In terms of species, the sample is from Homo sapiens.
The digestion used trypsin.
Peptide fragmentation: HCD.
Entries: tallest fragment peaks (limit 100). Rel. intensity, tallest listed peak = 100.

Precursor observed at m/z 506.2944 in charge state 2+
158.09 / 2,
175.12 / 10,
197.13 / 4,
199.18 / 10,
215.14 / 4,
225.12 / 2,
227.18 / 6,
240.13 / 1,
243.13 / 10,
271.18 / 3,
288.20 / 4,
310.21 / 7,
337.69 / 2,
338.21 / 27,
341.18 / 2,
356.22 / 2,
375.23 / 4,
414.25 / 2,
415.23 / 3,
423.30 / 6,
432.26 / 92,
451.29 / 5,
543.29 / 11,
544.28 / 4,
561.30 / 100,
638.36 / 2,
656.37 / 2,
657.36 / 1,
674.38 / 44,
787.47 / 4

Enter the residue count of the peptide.
Length: 9 residues.

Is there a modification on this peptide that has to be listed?
Yes, the peptide carries cyclisation to pyroglutamate on the N-terminus.

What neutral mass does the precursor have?
1010.574 Da, from (m/z − 1.00728) × 2.

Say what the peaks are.
175.12  y1
288.20  y2
375.23  y3
432.26  y4
561.30  y5
674.38  y6
337.69  y6^2+
787.47  y7
225.12  b2
338.21  b3
451.29  b4
158.09  y1-NH3
271.18  y2-NH3
414.25  y4-H2O
415.23  y4-NH3
543.29  y5-H2O
656.37  y6-H2O
657.36  y6-NH3
197.13  a2
310.21  a3
423.30  a4
199.18  LL-CO internal
215.14  LE-CO internal
227.18  LL internal
243.13  LE internal
356.22  LLE internal

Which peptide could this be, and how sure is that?
(pyro)-QLLLEGSLR
Reliability: 99%

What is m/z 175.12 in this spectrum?
Ion: y1. m/z: 175.12. Corresponds to the last residue (R), charge 1+.

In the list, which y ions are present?
y1, y2, y3, y4, y5, y6 and y7.